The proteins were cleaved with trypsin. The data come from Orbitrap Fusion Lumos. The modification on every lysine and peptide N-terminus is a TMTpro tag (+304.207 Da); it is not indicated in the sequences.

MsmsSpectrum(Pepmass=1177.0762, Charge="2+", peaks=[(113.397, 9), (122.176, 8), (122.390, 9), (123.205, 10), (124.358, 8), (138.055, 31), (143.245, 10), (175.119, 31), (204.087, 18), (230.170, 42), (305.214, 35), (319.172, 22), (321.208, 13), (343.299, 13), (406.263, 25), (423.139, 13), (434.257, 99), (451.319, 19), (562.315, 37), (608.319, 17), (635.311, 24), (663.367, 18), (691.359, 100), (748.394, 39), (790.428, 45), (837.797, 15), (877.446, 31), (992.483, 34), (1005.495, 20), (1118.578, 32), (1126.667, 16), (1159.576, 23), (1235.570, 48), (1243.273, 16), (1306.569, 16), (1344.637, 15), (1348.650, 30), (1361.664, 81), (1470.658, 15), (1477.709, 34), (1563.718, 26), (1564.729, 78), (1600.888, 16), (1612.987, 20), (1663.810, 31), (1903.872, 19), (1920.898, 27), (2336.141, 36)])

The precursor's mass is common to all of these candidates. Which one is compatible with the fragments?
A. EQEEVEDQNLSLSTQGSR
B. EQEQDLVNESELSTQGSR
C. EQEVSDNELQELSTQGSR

Option C: EQEVSDNELQELSTQGSR.

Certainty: 0.99
Interpreted peaks: 175.119 is y1, 319.172 is y3, 635.311 is y6, 748.394 is y7, 1005.495 is y9, 1118.578 is y10, 1361.664 is y12, 1563.718 is y14, 434.257 is b1, 562.315 is b2, 691.359 is b3, 790.428 is b4, 992.483 is b6, 1235.570 is b8, 1348.650 is b9, 1344.637 is y12-NH3, 406.263 is a1, 663.367 is a3, 305.214 is cleaved tag